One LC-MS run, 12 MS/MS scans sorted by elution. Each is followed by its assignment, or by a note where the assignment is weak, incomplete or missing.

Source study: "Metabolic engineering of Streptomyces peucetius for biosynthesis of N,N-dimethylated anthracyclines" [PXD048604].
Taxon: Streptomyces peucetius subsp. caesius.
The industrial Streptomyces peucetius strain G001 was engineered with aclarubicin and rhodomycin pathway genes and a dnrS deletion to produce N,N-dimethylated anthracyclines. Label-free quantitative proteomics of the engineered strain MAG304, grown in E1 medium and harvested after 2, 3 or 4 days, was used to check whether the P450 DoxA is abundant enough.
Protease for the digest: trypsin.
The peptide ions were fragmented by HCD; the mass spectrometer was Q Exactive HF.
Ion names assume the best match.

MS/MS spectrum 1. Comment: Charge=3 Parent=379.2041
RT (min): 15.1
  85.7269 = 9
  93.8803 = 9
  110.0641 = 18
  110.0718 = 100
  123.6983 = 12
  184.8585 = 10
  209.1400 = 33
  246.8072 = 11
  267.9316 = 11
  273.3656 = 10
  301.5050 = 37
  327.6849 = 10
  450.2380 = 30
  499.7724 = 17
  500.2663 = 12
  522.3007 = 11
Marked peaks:
ion	m/z
b2-H2O++	110.0641
imm(H)	110.0718
a2+	209.1400
y5++	327.6849
y8++	450.2380
y9++	499.7724
Best match: HVSGTPERPR, probability 65%

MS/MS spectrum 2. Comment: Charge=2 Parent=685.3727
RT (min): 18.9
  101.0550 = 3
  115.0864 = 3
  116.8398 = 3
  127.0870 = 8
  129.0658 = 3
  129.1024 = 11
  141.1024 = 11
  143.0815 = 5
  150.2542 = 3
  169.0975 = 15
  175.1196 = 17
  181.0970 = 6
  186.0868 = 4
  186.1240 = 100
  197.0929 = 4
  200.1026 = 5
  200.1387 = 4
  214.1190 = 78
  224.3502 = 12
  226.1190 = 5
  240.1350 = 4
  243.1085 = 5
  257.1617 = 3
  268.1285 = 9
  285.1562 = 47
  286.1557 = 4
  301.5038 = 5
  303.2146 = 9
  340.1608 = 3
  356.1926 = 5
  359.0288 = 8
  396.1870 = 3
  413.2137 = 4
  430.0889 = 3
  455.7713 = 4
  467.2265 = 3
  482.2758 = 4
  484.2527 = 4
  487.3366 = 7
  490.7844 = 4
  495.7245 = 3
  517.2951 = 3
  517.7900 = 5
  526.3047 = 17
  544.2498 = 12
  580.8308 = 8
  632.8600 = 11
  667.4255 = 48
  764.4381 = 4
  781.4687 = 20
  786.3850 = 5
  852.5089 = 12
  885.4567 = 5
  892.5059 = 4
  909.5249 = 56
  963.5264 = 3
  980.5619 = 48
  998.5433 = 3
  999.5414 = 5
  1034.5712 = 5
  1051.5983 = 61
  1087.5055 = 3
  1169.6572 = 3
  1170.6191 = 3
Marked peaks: none made
Best match: no reliable match

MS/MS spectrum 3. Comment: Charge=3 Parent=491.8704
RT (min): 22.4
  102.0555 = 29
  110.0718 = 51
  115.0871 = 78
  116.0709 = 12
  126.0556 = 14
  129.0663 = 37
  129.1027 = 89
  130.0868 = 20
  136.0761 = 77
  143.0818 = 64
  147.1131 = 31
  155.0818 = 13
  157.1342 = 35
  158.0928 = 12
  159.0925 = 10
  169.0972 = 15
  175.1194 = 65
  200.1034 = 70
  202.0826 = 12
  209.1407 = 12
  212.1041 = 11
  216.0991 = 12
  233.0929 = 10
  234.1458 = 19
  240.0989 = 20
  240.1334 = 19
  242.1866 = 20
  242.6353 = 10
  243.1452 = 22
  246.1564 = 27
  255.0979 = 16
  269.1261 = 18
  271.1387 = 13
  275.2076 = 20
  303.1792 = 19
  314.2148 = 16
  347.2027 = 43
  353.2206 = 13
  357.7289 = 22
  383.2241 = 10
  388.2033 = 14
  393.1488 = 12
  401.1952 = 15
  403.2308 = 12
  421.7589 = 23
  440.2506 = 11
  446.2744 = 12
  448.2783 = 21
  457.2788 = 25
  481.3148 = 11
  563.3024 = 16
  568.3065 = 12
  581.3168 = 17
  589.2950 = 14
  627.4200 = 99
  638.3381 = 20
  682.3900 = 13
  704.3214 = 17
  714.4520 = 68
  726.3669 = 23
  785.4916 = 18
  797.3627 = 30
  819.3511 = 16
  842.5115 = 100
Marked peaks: none made
Best match: unassigned

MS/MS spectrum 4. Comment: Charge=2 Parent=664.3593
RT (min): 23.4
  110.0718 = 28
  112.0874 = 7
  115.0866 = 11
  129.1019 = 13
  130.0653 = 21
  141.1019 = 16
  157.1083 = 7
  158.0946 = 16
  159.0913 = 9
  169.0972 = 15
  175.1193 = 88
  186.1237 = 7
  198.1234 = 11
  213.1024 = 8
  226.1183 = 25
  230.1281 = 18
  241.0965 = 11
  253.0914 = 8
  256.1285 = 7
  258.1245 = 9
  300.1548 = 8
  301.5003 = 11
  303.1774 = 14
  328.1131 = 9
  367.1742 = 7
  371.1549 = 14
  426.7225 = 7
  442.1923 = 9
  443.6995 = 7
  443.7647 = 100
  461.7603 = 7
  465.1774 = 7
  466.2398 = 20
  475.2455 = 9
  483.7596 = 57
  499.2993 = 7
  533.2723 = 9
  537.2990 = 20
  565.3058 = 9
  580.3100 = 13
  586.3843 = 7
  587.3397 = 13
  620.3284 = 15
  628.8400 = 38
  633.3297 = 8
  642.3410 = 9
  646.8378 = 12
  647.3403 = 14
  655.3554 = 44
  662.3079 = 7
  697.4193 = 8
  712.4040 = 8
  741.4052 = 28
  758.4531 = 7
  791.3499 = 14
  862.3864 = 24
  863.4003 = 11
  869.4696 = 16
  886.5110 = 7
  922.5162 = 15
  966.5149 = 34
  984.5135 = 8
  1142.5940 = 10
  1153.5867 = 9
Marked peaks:
ion	m/z
imm(R-NH3)	112.0874
a2+	141.1019
y1-H2O+	157.1083
y1-NH3+	158.0946
b2+	169.0972
y1+	175.1193
a3+	198.1234
b3+	226.1183
internal-PGT	256.1285
internal-PGTD	371.1549
b5+	442.1923
y9++	443.7647
y12++	580.3100
y5+	586.3843
y13-NH3++	620.3284
y13++	628.8400
precursor-H2O++	655.3554
y7+	758.4531
y9+	886.5110
y10-NH3+	984.5135
y12-NH3+	1142.5940
b13+	1153.5867
Best match: APGTDGATAAALRR, probability 85%
Protein's organism: Streptomyces peucetius
Residues the ladder does not order: T4-D5, G6-A7, T8-A9, A10-R13

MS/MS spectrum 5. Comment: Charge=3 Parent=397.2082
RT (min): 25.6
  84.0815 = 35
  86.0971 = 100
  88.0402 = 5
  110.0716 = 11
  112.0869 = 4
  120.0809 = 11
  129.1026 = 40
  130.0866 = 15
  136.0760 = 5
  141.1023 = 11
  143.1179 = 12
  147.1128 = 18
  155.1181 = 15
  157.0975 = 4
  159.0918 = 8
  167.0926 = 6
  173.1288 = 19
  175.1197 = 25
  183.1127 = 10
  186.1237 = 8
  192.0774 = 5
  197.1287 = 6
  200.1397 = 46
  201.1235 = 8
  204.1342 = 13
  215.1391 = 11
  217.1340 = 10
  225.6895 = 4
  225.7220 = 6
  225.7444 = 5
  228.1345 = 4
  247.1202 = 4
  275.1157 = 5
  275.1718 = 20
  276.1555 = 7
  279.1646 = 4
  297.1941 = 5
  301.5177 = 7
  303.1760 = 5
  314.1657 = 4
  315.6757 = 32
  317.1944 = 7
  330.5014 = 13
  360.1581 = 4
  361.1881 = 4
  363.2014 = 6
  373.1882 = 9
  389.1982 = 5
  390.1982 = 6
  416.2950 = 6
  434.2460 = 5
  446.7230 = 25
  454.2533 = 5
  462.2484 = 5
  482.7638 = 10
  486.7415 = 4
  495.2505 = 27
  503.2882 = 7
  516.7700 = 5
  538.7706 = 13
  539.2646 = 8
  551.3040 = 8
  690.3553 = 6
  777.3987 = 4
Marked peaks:
ion	m/z
imm(L/I)	86.0971
imm(D)	88.0402
imm(R-NH3)	112.0869
imm(F)	120.0809
a2+	173.1288
y1+	175.1197
b2-H2O+	183.1127
b2+	201.1235
y5++	315.6757
y8+++	330.5014
internal-PFD	360.1581
y6++	373.1882
y7++	446.7230
y8-NH3++	486.7415
y8++	495.2505
y9++	538.7706
Best match: ISPFDNQGRR, probability 95%
Protein's organism: Streptomyces peucetius
Residues the ladder does not order: N6-R9

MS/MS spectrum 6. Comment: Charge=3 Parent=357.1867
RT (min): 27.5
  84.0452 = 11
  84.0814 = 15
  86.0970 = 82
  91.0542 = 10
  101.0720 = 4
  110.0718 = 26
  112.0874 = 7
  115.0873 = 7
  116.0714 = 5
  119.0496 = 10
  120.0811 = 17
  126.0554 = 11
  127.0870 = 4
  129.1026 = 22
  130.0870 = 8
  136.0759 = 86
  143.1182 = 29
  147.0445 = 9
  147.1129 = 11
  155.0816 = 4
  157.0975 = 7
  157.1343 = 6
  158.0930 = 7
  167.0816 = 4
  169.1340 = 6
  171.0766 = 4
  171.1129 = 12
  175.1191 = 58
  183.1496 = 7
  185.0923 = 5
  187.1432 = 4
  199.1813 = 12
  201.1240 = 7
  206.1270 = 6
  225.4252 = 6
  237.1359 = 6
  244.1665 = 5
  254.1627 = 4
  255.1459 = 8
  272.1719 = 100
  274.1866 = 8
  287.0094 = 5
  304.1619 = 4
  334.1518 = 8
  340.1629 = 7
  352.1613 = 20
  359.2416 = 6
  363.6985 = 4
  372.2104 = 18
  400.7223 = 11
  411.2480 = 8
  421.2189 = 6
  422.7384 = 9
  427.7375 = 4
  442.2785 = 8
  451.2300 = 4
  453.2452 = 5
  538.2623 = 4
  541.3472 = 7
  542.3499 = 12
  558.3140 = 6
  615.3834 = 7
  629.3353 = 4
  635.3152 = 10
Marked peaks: none made
Best match: no confident match

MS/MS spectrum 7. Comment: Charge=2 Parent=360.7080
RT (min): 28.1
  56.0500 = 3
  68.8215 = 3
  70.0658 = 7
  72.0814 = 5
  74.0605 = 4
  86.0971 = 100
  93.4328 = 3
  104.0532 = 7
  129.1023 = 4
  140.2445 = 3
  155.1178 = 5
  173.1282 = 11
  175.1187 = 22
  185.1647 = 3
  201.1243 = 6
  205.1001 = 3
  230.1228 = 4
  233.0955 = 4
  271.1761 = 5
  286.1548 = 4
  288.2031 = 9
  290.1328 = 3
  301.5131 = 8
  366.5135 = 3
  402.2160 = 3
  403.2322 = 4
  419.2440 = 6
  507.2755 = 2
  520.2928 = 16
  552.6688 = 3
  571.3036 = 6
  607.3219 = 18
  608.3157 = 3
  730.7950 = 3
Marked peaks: none made
Best match: no reliable match

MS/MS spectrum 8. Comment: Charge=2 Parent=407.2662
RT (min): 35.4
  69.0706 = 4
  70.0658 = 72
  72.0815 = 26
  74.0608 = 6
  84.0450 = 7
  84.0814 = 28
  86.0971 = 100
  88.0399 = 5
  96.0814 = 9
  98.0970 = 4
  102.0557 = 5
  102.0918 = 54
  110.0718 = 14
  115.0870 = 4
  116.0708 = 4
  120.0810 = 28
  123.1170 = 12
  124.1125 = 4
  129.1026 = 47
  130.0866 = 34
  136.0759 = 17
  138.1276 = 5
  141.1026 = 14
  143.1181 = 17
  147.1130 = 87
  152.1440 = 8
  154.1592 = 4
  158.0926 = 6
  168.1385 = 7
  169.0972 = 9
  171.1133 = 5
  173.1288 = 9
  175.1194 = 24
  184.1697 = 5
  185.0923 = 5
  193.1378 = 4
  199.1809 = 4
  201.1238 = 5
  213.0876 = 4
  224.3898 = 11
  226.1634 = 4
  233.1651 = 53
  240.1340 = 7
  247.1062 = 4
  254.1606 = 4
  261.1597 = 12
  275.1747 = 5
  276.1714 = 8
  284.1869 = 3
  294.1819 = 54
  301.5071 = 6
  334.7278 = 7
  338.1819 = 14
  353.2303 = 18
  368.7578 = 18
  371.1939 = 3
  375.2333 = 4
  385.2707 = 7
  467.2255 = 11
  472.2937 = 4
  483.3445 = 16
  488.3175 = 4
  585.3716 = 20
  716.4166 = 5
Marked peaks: none made
Best match: no peptide assigned

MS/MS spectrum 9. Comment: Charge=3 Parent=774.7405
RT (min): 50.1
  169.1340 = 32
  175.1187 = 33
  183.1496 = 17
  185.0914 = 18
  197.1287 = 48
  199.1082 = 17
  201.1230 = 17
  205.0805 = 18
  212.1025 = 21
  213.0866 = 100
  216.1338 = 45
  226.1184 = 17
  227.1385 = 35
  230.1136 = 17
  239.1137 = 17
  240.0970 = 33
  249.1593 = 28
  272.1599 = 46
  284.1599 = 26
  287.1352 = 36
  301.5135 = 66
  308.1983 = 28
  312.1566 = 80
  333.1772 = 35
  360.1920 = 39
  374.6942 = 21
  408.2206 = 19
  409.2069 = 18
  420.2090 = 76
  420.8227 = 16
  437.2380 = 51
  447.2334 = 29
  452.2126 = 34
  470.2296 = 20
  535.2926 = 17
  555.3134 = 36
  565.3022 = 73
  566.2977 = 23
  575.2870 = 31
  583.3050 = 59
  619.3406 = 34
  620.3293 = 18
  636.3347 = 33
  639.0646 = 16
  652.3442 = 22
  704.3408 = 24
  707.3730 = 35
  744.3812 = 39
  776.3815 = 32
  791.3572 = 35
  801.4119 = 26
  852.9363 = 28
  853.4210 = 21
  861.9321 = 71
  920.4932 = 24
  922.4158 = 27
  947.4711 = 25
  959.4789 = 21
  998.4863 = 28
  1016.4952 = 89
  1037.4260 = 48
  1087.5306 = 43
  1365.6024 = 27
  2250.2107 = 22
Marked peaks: none made
Best match: no peptide assigned

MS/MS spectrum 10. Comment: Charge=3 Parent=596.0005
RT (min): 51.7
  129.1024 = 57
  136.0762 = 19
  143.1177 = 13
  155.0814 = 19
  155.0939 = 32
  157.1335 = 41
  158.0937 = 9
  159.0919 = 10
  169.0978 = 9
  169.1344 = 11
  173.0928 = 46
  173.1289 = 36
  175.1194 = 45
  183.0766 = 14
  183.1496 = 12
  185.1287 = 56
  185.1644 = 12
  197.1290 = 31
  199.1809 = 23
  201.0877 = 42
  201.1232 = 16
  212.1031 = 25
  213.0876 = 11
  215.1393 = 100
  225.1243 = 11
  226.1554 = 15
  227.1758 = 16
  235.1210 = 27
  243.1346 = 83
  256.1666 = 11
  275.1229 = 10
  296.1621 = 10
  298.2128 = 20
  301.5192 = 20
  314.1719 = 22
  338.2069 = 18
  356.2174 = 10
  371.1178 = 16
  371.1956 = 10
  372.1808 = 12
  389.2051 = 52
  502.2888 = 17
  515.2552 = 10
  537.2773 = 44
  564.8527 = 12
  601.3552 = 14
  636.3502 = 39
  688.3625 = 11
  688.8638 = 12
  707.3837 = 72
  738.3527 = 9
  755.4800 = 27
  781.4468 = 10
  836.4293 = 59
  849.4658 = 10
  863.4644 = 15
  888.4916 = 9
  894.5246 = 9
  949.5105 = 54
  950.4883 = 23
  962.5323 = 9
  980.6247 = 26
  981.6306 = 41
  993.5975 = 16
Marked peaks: none made
Best match: unknown

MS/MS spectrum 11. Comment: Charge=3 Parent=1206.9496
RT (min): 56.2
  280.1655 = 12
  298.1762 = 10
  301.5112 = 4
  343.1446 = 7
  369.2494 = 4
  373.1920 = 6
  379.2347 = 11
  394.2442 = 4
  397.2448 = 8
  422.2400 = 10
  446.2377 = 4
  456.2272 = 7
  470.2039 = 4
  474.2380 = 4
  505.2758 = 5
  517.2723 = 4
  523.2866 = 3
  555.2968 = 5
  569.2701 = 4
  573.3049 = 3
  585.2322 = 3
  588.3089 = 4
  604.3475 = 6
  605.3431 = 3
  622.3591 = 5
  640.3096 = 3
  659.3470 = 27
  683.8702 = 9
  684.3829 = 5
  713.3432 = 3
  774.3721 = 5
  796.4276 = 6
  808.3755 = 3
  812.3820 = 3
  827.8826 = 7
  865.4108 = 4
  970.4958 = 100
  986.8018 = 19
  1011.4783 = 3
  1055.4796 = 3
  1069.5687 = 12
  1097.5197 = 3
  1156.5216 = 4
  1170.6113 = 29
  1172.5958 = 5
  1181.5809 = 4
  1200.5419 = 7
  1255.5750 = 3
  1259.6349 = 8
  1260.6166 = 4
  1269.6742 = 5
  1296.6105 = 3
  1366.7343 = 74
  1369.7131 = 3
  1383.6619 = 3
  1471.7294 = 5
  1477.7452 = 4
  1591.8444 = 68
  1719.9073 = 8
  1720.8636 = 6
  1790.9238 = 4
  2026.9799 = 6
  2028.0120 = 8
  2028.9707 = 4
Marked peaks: none made
Best match: not identified

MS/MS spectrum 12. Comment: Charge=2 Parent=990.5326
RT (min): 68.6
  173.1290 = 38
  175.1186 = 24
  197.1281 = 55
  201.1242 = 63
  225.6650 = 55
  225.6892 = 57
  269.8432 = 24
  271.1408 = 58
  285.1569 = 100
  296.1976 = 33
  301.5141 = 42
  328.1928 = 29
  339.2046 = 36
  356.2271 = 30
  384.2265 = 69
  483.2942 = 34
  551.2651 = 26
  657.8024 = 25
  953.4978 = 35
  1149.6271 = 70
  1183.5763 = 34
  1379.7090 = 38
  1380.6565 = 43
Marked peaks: none made
Best match: unknown